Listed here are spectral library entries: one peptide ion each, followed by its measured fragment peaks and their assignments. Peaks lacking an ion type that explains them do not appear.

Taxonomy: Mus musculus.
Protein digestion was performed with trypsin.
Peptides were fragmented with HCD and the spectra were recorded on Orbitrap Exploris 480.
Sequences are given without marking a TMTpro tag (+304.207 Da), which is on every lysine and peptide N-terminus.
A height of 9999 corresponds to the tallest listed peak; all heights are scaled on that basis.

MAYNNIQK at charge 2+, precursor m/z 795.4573
- moz:898.448 rel_int:9999 id:b5
- moz:436.258 rel_int:8899 id:b1
- moz:579.383 rel_int:8039 id:y2
- moz:451.323 rel_int:7587 id:y1
- moz:507.296 rel_int:6946 id:b2
- moz:305.216 rel_int:6085 id:whole tag
- moz:1011.532 rel_int:4809 id:b6
- moz:920.555 rel_int:4400 id:y5
- moz:784.404 rel_int:4330 id:b4
- moz:670.360 rel_int:3984 id:b3
- moz:408.262 rel_int:2674 id:a1
- moz:692.467 rel_int:2630 id:y3
- moz:1139.592 rel_int:2503 id:b7
- moz:806.511 rel_int:2426 id:y4
- moz:562.356 rel_int:2422 id:y2-NH3
- moz:1083.618 rel_int:2376 id:y6
- moz:870.454 rel_int:2353 id:a5
- moz:1154.657 rel_int:2135 id:y7
- moz:983.536 rel_int:2027 id:a6
- moz:786.946 rel_int:1520 id:precursor-NH3++
- moz:136.077 rel_int:1304 id:immonium Y
- moz:642.365 rel_int:1172 id:a3
- moz:561.372 rel_int:1035 id:y2-H2O
- moz:479.300 rel_int:1027 id:a2
- moz:463.196 rel_int:989 id:AYNN internal
- moz:756.407 rel_int:889 id:a4
- moz:789.486 rel_int:769 id:y4-NH3
P(correct): 99%

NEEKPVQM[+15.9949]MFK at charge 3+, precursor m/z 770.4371
- moz:451.323 rel_int:9999 id:y1
- moz:1136.654 rel_int:7797 id:y7-CH4SO
- moz:305.216 rel_int:7134 id:whole tag
- moz:749.105 rel_int:6593 id:precursor-CH4SO+++
- moz:598.392 rel_int:5951 id:y2
- moz:555.331 rel_int:5158 id:b4++
- moz:729.434 rel_int:4607 id:y3
- moz:812.472 rel_int:4534 id:y4-CH4SO
- moz:677.347 rel_int:4236 id:b3
- moz:717.421 rel_int:3403 id:b7++
- moz:653.390 rel_int:3333 id:b6++
- moz:1109.655 rel_int:3038 id:b4
- moz:940.530 rel_int:2402 id:y5-CH4SO
- moz:419.260 rel_int:2372 id:b1
- moz:1200.650 rel_int:2215 id:y7
- moz:548.304 rel_int:2071 id:b2
- moz:120.082 rel_int:2015 id:immonium F
P(correct): 98%